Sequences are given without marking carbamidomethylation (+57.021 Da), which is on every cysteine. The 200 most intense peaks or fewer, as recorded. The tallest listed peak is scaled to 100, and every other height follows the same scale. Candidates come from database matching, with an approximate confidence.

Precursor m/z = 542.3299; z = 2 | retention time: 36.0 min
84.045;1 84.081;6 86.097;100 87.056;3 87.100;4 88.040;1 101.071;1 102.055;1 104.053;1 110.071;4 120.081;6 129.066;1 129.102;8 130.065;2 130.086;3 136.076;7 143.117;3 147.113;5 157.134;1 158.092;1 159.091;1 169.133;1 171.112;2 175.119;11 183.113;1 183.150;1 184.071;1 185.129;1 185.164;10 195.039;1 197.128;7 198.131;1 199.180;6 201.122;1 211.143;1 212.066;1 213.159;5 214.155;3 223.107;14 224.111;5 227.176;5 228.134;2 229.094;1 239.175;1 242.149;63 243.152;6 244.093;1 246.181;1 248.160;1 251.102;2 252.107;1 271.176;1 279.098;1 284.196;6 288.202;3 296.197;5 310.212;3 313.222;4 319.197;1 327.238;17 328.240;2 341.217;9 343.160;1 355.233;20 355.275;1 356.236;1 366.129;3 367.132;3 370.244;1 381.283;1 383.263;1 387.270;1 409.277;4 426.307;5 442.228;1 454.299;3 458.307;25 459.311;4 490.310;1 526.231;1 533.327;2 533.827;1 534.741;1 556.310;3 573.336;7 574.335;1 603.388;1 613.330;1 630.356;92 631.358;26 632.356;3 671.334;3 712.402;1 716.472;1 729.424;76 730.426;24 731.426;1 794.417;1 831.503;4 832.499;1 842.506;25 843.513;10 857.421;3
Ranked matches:
1. AGLLVGDAVIR 0.99
Modified residues: none
Elemental formula: C48H86N14O14
Monoisotopic mass: 1082.6448 Da
Precursor error: +0.4 ppm
Matched intensity: 80%
Backbone bonds with an ion: 9 of 10
Source protein: PDZ and LIM domain protein Zasp (NEZAVI_LOCUS10999, A0A9P0MSX1)
Measured neutral mass: 1082.645 Da
Order not shown by the fragments: A1-G2
Fragment ions:
| m/z | ion |
|---|---|
| 86.097 | imm. L/I |
| 87.100 | imm. L/I 13C |
| 88.040 | imm. D |
| 101.071 | a2 |
| 129.066 | b2 |
| 143.117 | GL-CO internal |
| 158.092 | y1-NH3 |
| 171.112 | GL internal |
| 175.119 | y1 |
| 185.164 | LV-CO internal |
| 199.180 | LL-CO internal |
| 213.159 | LV internal |
| 214.155 | a3 |
| 227.176 | LL internal |
| 242.149 | b3 |
| 243.152 | b3 13C |
| 244.093 | GDA internal |
| 271.176 | y2-NH3 |
| 284.196 | GLL internal |
| 288.202 | y2 |
| 327.238 | a4 |
| 328.240 | a4 13C |
| 343.160 | VGDA internal |
| 355.233 | b4 |
| 356.236 | b4 13C |
| 370.244 | y3-NH3 |
| 383.263 | GLLV internal |
| 387.270 | y3 |
| 426.307 | a5 |
| 454.299 | b5 |
| 458.307 | y4 |
| 459.311 | y4 13C |
| 533.327 | precursor-H2O++ |
| 533.827 | precursor-H2O++ 13C |
| 556.310 | y5-NH3 |
| 573.336 | y5 |
| 574.335 | y5 13C |
| 613.330 | y6-NH3 |
| 630.356 | y6 |
| 631.358 | y6 13C |
| 632.356 | y6 13C2 |
| 712.402 | y7-NH3 |
| 729.424 | y7 |
| 730.426 | y7 13C |
| 731.426 | y7 13C2 |
| 842.506 | y8 |
| 843.513 | y8 13C |

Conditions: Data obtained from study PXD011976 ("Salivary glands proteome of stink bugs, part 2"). Origin (species): Nezara viridula. Salivary glands from four mature females dissected, crushed and sonicated in extraction buffer; reduced, alkylated, cleaned up with a 2D Clean-Up Kit, digested in solution with trypsin; LC-MS/MS on Q Exactive Plus, positive ion mode. The proteins underwent trypsin digestion. Measurements were performed with Q Exactive Plus as the instrument.